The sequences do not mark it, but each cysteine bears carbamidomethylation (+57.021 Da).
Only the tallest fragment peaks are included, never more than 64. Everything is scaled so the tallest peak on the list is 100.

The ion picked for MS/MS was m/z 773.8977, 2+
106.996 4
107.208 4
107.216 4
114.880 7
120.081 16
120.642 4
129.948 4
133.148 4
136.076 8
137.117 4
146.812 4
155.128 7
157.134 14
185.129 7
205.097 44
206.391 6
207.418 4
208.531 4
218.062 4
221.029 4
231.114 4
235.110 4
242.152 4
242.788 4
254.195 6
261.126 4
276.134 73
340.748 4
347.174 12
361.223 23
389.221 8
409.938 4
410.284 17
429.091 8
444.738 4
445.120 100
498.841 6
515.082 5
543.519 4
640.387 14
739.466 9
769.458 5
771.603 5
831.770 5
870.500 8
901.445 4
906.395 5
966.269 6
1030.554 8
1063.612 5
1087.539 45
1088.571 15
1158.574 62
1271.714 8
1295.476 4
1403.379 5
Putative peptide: FGAIAGCMVTEGVVK[+8.0142]
Chance of being right: 0.99
Not ruled out: none
Elemental formula: C61[13C]6H111N15[15N]2O20S2
Theoretical neutral mass: 1545.7775 Da
Backbone bonds with an ion: 9 of 14
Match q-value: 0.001
Protein's organism: Escherichia coli
Fragment matches:
b3 276.13
y11 1158.57
y10 1087.54
b2 205.10
y7-H2O(2+) 361.22
y4 410.28
imm F 120.08
y6 640.39
internal-AI-CO 157.13
y8 870.50
b4 389.22
internal-AI 185.13
y1 155.13
y2 254.20
internal-GAI 242.15
internal-MV 231.11
y1-H2O 137.12

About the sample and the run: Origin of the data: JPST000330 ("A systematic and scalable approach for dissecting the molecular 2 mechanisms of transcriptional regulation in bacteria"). Sample from Escherichia coli. The peptides come from proteins digested with trypsin. Tandem mass spectra were obtained on LTQ Orbitrap Elite by means of HCD fragmentation.